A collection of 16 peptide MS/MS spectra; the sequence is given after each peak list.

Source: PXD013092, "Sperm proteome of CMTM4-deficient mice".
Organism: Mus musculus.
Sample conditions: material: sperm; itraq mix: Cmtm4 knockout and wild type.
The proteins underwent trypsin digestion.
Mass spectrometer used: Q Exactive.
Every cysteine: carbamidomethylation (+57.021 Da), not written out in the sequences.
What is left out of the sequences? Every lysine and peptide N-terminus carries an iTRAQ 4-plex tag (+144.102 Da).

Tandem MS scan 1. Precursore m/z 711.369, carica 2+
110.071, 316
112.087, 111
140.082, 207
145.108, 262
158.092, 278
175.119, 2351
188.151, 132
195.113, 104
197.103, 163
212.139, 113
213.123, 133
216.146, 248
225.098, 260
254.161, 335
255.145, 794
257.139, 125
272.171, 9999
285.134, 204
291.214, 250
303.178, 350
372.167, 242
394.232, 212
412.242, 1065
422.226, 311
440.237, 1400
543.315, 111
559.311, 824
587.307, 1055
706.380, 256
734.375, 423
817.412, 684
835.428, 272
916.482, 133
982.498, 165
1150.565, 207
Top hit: ASHFFTVTDPR
Assignment confidence: 99%
Modifications: only the fixed ones
Theoretical neutral mass: 1420.7221 Da
From protein: Sideroflexin-1 (Sfxn1, Q99JR1)
Position in protein: 25-35
Taxon: Mus musculus
Fragment matches: y1 at 175.119 | y2 at 272.171 | y8 at 982.498 | b1 at 216.146 | b2 at 303.178 | b3 at 440.237 | b4 at 587.307 | b5 at 734.375 | b6 at 835.428 | b9 at 1150.565 | y1-NH3 at 158.092 | y2-H2O at 254.161 | y2-NH3 at 255.145 | b3-H2O at 422.226 | b6-H2O at 817.412 | b7-H2O at 916.482 | a1 at 188.151 | a3 at 412.242 | a4 at 559.311 | a5 at 706.380 | int SH-CO at 197.103 | int SH at 225.098 | int HF-CO at 257.139 | int HF at 285.134 | int SHF at 372.167 | imm H at 110.071 | imm R-NH3 at 112.087 | whole tag at 145.108

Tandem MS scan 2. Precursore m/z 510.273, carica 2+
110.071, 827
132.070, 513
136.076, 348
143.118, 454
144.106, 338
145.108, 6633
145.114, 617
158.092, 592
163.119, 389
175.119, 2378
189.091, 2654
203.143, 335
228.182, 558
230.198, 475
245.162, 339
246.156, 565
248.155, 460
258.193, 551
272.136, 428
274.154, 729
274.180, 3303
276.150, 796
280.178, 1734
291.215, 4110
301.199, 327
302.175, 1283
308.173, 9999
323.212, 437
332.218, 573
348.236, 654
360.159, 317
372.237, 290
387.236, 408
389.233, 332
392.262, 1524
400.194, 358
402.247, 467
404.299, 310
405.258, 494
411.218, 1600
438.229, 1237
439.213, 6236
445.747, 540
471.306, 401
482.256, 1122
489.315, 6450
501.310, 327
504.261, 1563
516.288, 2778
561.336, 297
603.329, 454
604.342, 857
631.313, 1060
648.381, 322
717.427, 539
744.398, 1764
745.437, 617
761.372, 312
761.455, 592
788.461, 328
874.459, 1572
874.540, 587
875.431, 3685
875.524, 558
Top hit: MIDVQNR
Assignment confidence: 99%
Modifications: only the fixed ones
Theoretical neutral mass: 1018.5351 Da
From protein: GDP-L-fucose synthase (Gfus, P23591)
Position in protein: 149-155
Taxon: Mus musculus
Fragment matches: y1 at 175.119 | y4 at 516.288 | y5 at 631.313 | y6 at 744.398 | b1 at 276.150 | b2 at 389.233 | b3 at 504.261 | b4 at 603.329 | y1-NH3 at 158.092 | y2-NH3 at 272.136 | y3-NH3 at 400.194 | a1 at 248.155 | whole tag at 145.108

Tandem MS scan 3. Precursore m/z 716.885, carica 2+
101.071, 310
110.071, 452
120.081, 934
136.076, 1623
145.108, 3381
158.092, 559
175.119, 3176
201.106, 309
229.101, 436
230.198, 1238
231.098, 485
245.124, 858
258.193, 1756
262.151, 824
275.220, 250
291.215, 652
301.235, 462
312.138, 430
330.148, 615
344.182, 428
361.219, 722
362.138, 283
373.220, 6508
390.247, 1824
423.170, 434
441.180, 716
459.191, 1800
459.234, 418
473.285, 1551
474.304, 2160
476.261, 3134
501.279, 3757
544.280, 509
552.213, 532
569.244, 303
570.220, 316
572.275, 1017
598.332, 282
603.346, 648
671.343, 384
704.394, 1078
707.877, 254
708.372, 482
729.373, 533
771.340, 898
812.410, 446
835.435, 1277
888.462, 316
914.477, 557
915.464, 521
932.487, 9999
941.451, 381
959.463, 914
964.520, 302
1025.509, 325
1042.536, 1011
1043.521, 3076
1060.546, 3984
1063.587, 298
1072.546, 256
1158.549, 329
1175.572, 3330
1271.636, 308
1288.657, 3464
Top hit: LDQPMTEIVSR
Assignment confidence: 99%
Modifications: only the fixed ones
Theoretical neutral mass: 1431.7513 Da
From protein: Ubiquitin-like modifier-activating enzyme 1 (Uba1, Q02053)
Position in protein: 1011-1021
Taxon: Mus musculus
Fragment matches: y1 at 175.119 | y2 at 262.151 | y3 at 361.219 | y4 at 474.304 | y5 at 603.346 | y6 at 704.394 | y7 at 835.435 | y8 at 932.487 | y9 at 1060.546 | y10 at 1175.572 | b1 at 258.193 | b2 at 373.220 | b3 at 501.279 | b4 at 598.332 | b5 at 729.373 | b7 at 959.463 | b8 at 1072.546 | y1-NH3 at 158.092 | y2-NH3 at 245.124 | y8-H2O at 914.477 | y8-NH3 at 915.464 | y9-H2O at 1042.536 | y9-NH3 at 1043.521 | y10-NH3 at 1158.549 | b6-H2O at 812.410 | b7-H2O at 941.451 | a1 at 230.198 | a3 at 473.285 | p-H2O²⁺ at 707.877 | p-NH3²⁺ at 708.372 | int PM-CO at 201.106 | int PM at 229.101 | int TE at 231.098 | int PMT-H2O at 312.138 | int PMT at 330.148 | int TEI at 344.182 | int MTE at 362.138 | int PMTE at 459.191 | int PMTEI at 572.275 | int PMTEIV at 671.343 | imm Q at 101.071 | whole tag at 145.108

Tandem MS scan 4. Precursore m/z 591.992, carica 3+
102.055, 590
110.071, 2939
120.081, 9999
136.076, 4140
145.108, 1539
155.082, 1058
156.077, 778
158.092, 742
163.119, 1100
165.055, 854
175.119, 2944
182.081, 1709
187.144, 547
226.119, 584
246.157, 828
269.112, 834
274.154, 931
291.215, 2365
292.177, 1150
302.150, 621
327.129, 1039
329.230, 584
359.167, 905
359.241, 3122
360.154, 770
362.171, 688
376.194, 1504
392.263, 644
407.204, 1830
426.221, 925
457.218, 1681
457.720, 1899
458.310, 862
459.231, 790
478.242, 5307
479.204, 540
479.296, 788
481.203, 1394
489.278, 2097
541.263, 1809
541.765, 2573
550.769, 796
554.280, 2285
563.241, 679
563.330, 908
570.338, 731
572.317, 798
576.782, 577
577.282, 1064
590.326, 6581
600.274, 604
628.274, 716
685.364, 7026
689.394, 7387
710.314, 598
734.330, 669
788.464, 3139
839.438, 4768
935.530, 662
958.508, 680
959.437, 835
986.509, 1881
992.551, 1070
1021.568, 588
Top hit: TIPNDPGFVVTLSNR
Assignment confidence: 99%
Modifications: only the fixed ones
Theoretical neutral mass: 1772.9543 Da
From protein: Ubiquitin carboxyl-terminal hydrolase 7 (Usp7, Q6A4J8)
Position in protein: 803-817
Taxon: Mus musculus
Fragment matches: y1 at 175.119 | y3 at 376.194 | y4 at 489.278 | y5 at 590.326 | y6 at 689.394 | y7 at 788.464 | y8 at 935.530 | y9 at 992.551 | b1 at 246.157 | b2 at 359.241 | b4 at 570.338 | b5 at 685.364 | b7 at 839.438 | b8 at 986.509 | y1-NH3 at 158.092 | y3-NH3 at 359.167 | y5-H2O at 572.317 | a8 at 958.508 | int PG at 155.082 | int PGF at 302.150 | int PND at 327.129 | int PNDPG at 481.203 | int PNDPGF at 628.274 | imm F at 120.081 | whole tag at 145.108

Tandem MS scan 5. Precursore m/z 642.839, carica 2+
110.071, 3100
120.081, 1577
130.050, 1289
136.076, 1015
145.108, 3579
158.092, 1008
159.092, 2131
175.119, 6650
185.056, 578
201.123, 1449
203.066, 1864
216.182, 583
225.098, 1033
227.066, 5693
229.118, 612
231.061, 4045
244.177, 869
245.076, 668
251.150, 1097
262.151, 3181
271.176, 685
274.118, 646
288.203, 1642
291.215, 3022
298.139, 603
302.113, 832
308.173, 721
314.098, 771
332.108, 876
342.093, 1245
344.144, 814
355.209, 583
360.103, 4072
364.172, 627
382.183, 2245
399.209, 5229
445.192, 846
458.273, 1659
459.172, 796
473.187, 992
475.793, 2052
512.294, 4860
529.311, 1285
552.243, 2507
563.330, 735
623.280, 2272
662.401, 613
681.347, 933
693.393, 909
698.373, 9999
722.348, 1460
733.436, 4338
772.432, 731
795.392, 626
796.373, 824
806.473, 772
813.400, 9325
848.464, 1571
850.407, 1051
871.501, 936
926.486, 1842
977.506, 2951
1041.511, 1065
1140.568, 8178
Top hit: YEDAVQFIR
Assignment confidence: 99%
Modifications: only the fixed ones
Theoretical neutral mass: 1283.6632 Da
Fragment matches: y1 at 175.119 | y2 at 288.203 | y4 at 563.330 | y5 at 662.401 | y6 at 733.436 | y7 at 848.464 | y8 at 977.506 | b1 at 308.173 | b3 at 552.243 | b4 at 623.280 | b5 at 722.348 | b6 at 850.407 | y1-NH3 at 158.092 | y2-NH3 at 271.176 | imm F at 120.081 | imm Y at 136.076 | whole tag at 145.108

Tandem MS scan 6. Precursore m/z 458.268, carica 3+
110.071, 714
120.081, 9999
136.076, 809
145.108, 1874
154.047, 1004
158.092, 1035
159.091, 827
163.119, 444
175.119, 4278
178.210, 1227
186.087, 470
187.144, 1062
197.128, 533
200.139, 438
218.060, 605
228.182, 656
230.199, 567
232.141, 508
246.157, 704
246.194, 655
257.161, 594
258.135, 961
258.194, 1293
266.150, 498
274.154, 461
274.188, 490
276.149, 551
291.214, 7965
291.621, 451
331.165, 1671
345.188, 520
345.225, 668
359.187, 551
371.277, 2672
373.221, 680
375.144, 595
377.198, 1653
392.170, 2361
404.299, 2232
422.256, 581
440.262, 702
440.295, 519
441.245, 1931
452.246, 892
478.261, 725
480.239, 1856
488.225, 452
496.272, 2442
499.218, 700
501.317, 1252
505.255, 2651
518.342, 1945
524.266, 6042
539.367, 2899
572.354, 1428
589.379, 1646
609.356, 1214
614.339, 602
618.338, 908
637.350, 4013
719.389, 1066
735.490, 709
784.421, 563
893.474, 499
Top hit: MTFLFANLK
Assignment confidence: 99%
Modifications: only the fixed ones
Theoretical neutral mass: 1371.7828 Da
Fragment matches: y1 at 291.214 | y2 at 404.299 | y3 at 518.342 | y4 at 589.379 | b1 at 276.149 | b2 at 377.198 | b3 at 524.266 | b4 at 637.350 | b5 at 784.421 | y1-NH3 at 274.188 | y3-NH3 at 501.317 | y4-NH3 at 572.354 | b2-H2O at 359.187 | a3 at 496.272 | a4 at 609.356 | int AN-CO at 158.092 | int AN at 186.087 | imm F at 120.081 | whole tag at 145.108

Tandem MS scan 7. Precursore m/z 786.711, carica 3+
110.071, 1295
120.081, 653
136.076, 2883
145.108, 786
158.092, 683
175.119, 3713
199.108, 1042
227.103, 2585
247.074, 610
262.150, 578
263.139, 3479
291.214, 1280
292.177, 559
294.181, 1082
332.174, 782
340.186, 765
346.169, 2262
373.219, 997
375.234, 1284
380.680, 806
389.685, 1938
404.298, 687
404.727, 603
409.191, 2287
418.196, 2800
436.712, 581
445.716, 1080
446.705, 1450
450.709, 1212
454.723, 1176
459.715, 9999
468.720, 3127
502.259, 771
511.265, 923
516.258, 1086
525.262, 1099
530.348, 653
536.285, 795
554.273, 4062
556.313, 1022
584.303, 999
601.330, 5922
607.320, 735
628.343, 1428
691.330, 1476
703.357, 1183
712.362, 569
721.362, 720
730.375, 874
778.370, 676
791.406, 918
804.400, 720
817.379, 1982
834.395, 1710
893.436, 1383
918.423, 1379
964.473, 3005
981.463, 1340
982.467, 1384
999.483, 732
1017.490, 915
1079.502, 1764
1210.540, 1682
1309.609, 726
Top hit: FFDHSGTLVMDAYEPEISR
Assignment confidence: 99%
Modifications: only the fixed ones
Theoretical neutral mass: 2357.1120 Da
From protein: Signal peptidase complex subunit 2 (Spcs2, Q9CYN2)
Position in protein: 196-214
Taxon: Mus musculus
Fragment matches: y1 at 175.119 | y2 at 262.150 | y3 at 375.234 | y5 at 601.330 | y6 at 730.375 | y7 at 893.436 | y8 at 964.473 | y9 at 1079.502 | y10 at 1210.540 | y11 at 1309.609 | y15²⁺ at 834.395 | b1 at 292.177 | b3 at 554.273 | b4 at 691.330 | b4²⁺ at 346.169 | b5 at 778.370 | b5²⁺ at 389.685 | b6²⁺ at 418.196 | b7²⁺ at 468.720 | b8²⁺ at 525.262 | y1-NH3 at 158.092 | y5-NH3 at 584.303 | y6-H2O at 712.362 | b5-H2O²⁺ at 380.680 | b6-H2O at 817.379 | b6-H2O²⁺ at 409.191 | b7-H2O at 918.423 | b7-H2O²⁺ at 459.715 | b8-H2O²⁺ at 516.258 | int EP-CO at 199.108 | int EP at 227.103 | int MD at 247.074 | int PEI at 340.186 | imm H at 110.071 | imm F at 120.081 | imm Y at 136.076 | whole tag at 145.108

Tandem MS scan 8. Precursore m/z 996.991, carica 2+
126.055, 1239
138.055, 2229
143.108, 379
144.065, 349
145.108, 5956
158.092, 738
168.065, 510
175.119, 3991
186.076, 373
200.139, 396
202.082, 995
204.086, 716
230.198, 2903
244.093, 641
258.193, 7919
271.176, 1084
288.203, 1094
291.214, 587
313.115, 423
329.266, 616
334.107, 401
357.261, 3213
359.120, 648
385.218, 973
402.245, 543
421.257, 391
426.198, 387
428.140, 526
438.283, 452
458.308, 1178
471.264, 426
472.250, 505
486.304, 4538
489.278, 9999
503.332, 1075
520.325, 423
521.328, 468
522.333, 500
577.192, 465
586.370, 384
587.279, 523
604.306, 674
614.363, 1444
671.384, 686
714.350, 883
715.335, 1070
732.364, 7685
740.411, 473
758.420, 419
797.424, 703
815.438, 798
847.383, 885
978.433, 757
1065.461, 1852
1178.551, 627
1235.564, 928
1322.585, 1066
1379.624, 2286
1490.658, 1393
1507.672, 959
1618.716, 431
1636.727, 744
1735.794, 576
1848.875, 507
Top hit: LVEQGSGLSMDQDSNIR
Assignment confidence: 99%
Modifications: only the fixed ones
Theoretical neutral mass: 1991.9704 Da
From protein: Cilia- and flagella-associated protein 58 (Cfap58, B2RW38)
Position in protein: 133-149
Taxon: Mus musculus
Fragment matches: y1 at 175.119 | y2 at 288.203 | y3 at 402.245 | y4 at 489.278 | y5 at 604.306 | y6 at 732.364 | y7 at 847.383 | y8 at 978.433 | y9 at 1065.461 | y10 at 1178.551 | y11 at 1235.564 | y13 at 1379.624 | y14 at 1507.672 | y15 at 1636.727 | y16 at 1735.794 | b1 at 258.193 | b2 at 357.261 | b3 at 486.304 | b4 at 614.363 | b5 at 671.384 | b6 at 758.420 | b7 at 815.438 | y1-NH3 at 158.092 | y2-NH3 at 271.176 | y3-NH3 at 385.218 | y4-H2O at 471.264 | y4-NH3 at 472.250 | y5-NH3 at 587.279 | y6-H2O at 714.350 | y6-NH3 at 715.335 | y14-NH3 at 1490.658 | y15-H2O at 1618.716 | b6-H2O at 740.411 | b7-H2O at 797.424 | a1 at 230.198 | a2 at 329.266 | a3 at 458.308 | a4 at 586.370 | int SN at 202.082 | int DQ at 244.093 | int SMD at 334.107 | int DQD at 359.120 | whole tag at 145.108

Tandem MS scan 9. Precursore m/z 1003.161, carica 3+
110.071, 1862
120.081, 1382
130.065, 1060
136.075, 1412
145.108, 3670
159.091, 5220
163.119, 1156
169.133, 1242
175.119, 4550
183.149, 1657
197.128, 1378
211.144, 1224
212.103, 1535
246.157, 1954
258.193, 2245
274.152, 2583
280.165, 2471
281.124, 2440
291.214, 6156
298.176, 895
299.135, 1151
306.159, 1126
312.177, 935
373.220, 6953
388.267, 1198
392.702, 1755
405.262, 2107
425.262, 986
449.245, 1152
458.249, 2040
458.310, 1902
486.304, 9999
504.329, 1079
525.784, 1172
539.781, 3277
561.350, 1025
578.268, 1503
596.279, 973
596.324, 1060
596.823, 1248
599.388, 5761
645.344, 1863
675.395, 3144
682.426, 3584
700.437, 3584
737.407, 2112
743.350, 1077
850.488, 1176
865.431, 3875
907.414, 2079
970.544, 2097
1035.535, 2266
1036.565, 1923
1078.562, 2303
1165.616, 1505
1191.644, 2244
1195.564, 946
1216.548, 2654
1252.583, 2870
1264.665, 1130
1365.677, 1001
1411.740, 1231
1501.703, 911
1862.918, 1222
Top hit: EVIITPNSAWGGEGSLGCGIGYGYLHR
Assignment confidence: 99%
Modifications: only the fixed ones
Theoretical neutral mass: 3006.4780 Da
From protein: Golgi reassembly-stacking protein 2 (Gorasp2, Q99JX3)
Position in protein: 175-201
Taxon: Mus musculus
Fragment matches: y1 at 175.119 | y2 at 312.177 | y3 at 425.262 | y5 at 645.344 | y7 at 865.431 | y9 at 1035.535 | y10 at 1195.564 | y11 at 1252.583 | y12 at 1365.677 | b1 at 274.152 | b2 at 373.220 | b3 at 486.304 | b4 at 599.388 | b5 at 700.437 | b5-H2O at 682.426 | a1 at 246.157 | a3 at 458.310 | int PN at 212.103 | int PNS-H2O at 281.124 | int PNS at 299.135 | imm H at 110.071 | imm Y at 136.075 | imm W at 159.091 | whole tag at 145.108

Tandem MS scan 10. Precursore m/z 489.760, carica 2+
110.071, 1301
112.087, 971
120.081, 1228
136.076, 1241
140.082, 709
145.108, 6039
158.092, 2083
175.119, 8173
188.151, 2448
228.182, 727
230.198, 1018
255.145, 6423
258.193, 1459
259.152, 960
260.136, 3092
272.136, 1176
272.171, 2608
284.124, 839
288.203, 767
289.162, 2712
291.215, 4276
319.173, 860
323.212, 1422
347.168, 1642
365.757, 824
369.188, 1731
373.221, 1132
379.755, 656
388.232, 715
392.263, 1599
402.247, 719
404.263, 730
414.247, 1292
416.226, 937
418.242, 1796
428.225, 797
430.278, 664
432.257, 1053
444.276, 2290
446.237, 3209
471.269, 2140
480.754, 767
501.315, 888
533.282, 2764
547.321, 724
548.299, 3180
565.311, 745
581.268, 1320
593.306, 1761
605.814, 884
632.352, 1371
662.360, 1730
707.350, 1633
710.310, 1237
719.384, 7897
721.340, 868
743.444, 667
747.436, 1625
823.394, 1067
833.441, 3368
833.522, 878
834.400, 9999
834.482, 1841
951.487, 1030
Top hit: DSVFNPR
Assignment confidence: 99%
Modifications: only the fixed ones
Theoretical neutral mass: 977.5052 Da
From protein: Phospholipid-transporting ATPase IK (Atp8b3, Q6UQ17)
Position in protein: 1217-1223
Taxon: Mus musculus
Fragment matches: y1 at 175.119 | y2 at 272.171 | y4 at 533.282 | y5 at 632.352 | y6 at 719.384 | b1 at 260.136 | b2 at 347.168 | b3 at 446.237 | b4 at 593.306 | b5 at 707.350 | y1-NH3 at 158.092 | y2-NH3 at 255.145 | y3-NH3 at 369.188 | b3-H2O at 428.225 | a2 at 319.173 | a3 at 418.242 | a4 at 565.311 | p-H2O²⁺ at 480.754 | imm R-NH3 at 112.087 | imm F at 120.081 | whole tag at 145.108

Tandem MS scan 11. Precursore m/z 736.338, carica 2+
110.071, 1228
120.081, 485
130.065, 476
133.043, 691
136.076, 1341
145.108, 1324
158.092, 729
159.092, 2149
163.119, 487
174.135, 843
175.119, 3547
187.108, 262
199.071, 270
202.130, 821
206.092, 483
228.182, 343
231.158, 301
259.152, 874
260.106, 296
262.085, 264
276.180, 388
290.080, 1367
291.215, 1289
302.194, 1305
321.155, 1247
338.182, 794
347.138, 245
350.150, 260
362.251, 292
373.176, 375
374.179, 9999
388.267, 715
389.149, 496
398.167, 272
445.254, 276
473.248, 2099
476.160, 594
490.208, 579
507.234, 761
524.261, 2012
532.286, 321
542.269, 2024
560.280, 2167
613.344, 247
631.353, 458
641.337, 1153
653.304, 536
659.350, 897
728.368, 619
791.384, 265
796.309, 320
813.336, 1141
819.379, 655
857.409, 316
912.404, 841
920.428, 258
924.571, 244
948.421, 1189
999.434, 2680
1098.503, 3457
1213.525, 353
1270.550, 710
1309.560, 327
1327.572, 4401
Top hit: GGDVSVCEWYR
Assignment confidence: 99%
Modifications: only the fixed ones
Theoretical neutral mass: 1470.6683 Da
From protein: Cytochrome c oxidase subunit 6B1 (Cox6b1, P56391)
Position in protein: 48-58
Taxon: Mus musculus
Fragment matches: y1 at 175.119 | y2 at 338.182 | y3 at 524.261 | y4 at 653.304 | y5 at 813.336 | y6 at 912.404 | y7 at 999.434 | y8 at 1098.503 | y9 at 1213.525 | y10 at 1270.550 | b1 at 202.130 | b2 at 259.152 | b3 at 374.179 | b4 at 473.248 | b5 at 560.280 | b6 at 659.350 | b7 at 819.379 | b8 at 948.421 | y1-NH3 at 158.092 | y2-NH3 at 321.155 | y3-NH3 at 507.234 | y5-NH3 at 796.309 | y5-H2O²⁺ at 398.167 | b5-H2O at 542.269 | b6-H2O at 641.337 | a1 at 174.135 | a2 at 231.158 | a4 at 445.254 | a5 at 532.286 | a6 at 631.353 | a7 at 791.384 | a8 at 920.428 | int VS at 187.108 | int VC at 260.106 | int CE-CO at 262.085 | int CE at 290.080 | int SVC at 347.138 | int WY at 350.150 | int VCE at 389.149 | int CEW at 476.160 | imm C(cam) at 133.043 | imm Y at 136.076 | imm W at 159.092 | whole tag at 145.108

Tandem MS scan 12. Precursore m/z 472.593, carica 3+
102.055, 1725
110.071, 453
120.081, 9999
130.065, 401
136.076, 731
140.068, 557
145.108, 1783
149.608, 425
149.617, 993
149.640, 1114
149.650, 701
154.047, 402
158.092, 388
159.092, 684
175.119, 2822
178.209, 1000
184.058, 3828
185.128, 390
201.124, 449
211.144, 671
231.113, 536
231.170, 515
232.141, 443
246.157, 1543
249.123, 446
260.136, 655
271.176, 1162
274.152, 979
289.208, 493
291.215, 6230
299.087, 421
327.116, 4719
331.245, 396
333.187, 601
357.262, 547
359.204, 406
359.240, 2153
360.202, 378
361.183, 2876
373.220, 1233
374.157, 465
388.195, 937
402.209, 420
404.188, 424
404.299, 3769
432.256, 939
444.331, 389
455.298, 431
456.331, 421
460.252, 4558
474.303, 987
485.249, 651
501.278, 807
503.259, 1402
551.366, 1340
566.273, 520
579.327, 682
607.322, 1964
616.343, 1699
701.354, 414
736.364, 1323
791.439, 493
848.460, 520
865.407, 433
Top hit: SEVFEEFLK
Assignment confidence: 99%
Modifications: only the fixed ones
Theoretical neutral mass: 1414.7588 Da
From protein: EF-hand calcium-binding domain-containing protein 5 (Efcab5, A0JP43)
Position in protein: 131-139
Taxon: Mus musculus
Fragment matches: y1 at 291.215 | y2 at 404.299 | y3 at 551.366 | b1 at 232.141 | b2 at 361.183 | b3 at 460.252 | b4 at 607.322 | b5 at 736.364 | b6 at 865.407 | y5-H2O at 791.439 | a2 at 333.187 | a3 at 432.256 | a4 at 579.327 | imm E at 102.055 | imm F at 120.081 | whole tag at 145.108

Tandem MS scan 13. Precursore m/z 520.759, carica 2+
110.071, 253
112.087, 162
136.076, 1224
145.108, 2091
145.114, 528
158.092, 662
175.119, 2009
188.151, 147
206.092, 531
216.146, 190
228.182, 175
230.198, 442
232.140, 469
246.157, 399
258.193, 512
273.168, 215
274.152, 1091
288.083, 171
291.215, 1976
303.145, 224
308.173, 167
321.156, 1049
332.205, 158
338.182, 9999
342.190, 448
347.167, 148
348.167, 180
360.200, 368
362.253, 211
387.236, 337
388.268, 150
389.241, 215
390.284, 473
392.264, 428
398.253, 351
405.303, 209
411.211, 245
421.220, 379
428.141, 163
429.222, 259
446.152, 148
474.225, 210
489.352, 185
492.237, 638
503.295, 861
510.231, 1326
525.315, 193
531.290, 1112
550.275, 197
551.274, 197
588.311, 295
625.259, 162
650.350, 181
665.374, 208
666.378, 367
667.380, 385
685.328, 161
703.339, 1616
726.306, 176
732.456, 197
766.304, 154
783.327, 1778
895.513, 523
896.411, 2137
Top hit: IGTDGDYR
Assignment confidence: 99%
Modifications: only the fixed ones
Theoretical neutral mass: 1039.5056 Da
From protein: PGAP2-interacting protein (Cwh43, Q91YL7)
Position in protein: 168-175
Taxon: Mus musculus
Fragment matches: y1 at 175.119 | y2 at 338.182 | y4 at 510.231 | y5 at 625.259 | y6 at 726.306 | y7 at 783.327 | b1 at 258.193 | b4 at 531.290 | b5 at 588.311 | b6 at 703.339 | y1-NH3 at 158.092 | y2-NH3 at 321.156 | y7-NH3 at 766.304 | b3-H2O at 398.253 | b6-H2O at 685.328 | a1 at 230.198 | a3 at 388.268 | a4 at 503.295 | int DGD at 288.083 | imm R-NH3 at 112.087 | imm Y at 136.076 | whole tag at 145.108

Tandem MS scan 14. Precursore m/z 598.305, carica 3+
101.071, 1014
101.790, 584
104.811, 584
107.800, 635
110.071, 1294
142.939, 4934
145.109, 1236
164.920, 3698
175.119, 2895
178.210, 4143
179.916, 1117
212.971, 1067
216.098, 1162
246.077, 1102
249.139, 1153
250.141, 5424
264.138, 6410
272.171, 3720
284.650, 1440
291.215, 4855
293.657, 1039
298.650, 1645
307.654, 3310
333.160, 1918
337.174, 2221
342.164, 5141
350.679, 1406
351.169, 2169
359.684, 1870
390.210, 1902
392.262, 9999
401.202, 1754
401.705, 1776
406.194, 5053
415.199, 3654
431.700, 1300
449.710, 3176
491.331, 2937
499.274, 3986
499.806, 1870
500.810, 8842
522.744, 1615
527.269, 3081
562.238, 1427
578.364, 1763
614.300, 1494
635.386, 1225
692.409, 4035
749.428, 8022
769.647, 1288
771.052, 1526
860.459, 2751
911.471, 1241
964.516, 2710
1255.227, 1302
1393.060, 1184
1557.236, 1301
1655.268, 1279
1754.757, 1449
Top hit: ASSHSSQSQGGGSVTK
Assignment confidence: 99%
Modifications: only the fixed ones
Theoretical neutral mass: 1791.8955 Da
From protein: Prelamin-A/C (Lmna, P48678)
Position in protein: 402-417
Taxon: Mus musculus
Fragment matches: y1 at 291.215 | y2 at 392.262 | y3 at 491.331 | y4 at 578.364 | y5 at 635.386 | y6 at 692.409 | y7 at 749.428 | y9 at 964.516 | b3 at 390.210 | b4 at 527.269 | b4²⁺ at 264.138 | b5 at 614.300 | b5²⁺ at 307.654 | b6²⁺ at 351.169 | b7²⁺ at 415.199 | b9²⁺ at 522.744 | y8-NH3 at 860.459 | b5-H2O²⁺ at 298.650 | b6-H2O²⁺ at 342.164 | b7-H2O²⁺ at 406.194 | b8-H2O²⁺ at 449.710 | a4 at 499.274 | int SQ at 216.098 | imm Q at 101.071 | imm H at 110.071 | whole tag at 145.109

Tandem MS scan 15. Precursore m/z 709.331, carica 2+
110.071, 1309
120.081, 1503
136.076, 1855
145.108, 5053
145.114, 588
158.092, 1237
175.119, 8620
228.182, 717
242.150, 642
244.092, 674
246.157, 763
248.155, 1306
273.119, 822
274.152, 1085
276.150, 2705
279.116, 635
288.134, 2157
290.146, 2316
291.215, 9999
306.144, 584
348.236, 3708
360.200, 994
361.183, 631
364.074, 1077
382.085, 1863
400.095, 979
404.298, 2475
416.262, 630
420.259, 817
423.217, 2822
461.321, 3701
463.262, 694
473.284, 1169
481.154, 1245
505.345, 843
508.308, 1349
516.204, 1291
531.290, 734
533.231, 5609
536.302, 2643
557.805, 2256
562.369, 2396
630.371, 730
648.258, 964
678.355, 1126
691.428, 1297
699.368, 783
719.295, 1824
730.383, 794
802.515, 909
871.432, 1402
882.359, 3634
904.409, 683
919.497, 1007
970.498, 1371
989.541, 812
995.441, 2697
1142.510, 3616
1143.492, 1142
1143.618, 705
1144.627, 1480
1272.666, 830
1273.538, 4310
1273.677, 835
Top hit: MFLYADNEDR
Assignment confidence: 99%
Modifications: only the fixed ones
Theoretical neutral mass: 1416.6466 Da
From protein: Vacuolar protein sorting-associated protein VTA1 homolog (Vta1, Q9CR26)
Position in protein: 97-106
Taxon: Mus musculus
Fragment matches: y1 at 175.119 | y2 at 290.146 | y4 at 533.231 | y5 at 648.258 | y6 at 719.295 | y7 at 882.359 | y8 at 995.441 | y9 at 1142.510 | b1 at 276.150 | b2 at 423.217 | b3 at 536.302 | b4 at 699.368 | y1-NH3 at 158.092 | y2-NH3 at 273.119 | y4-NH3 at 516.204 | a1 at 248.155 | a3 at 508.308 | int NE at 244.092 | imm F at 120.081 | imm Y at 136.076 | whole tag at 145.108

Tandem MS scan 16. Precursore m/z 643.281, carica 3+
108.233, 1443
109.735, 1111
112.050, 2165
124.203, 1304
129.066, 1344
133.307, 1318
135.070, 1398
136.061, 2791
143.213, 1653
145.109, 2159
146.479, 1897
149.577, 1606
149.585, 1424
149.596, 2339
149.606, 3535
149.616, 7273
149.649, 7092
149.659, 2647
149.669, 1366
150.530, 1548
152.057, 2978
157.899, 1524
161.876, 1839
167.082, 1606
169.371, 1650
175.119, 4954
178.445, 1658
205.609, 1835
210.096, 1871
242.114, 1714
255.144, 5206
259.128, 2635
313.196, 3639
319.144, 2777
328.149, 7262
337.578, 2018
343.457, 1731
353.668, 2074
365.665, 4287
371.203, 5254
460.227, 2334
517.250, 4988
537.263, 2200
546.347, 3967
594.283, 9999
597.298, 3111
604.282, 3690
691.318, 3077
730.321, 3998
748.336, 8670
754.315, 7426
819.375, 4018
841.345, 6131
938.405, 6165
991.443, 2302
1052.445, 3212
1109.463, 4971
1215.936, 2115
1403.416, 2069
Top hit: SGGGGGSSGAGGGPSCGTSSSR
Assignment confidence: 99%
Modifications: only the fixed ones
Theoretical neutral mass: 1926.8208 Da
From protein: Signal peptidase complex subunit 2 (Spcs2, Q9CYN2)
Position in protein: 11-32
Taxon: Mus musculus
Fragment matches: y1 at 175.119 | y5 at 537.263 | y6 at 594.283 | y7 at 754.315 | y8 at 841.345 | y9 at 938.405 | y11 at 1052.445 | y12 at 1109.463 | b5 at 460.227 | b6 at 517.250 | b7 at 604.282 | b8 at 691.318 | b9 at 748.336 | b10 at 819.375 | y4-NH3²⁺ at 210.096 | b9-H2O at 730.321 | int GA at 129.066 | int GPS at 242.114 | whole tag at 145.109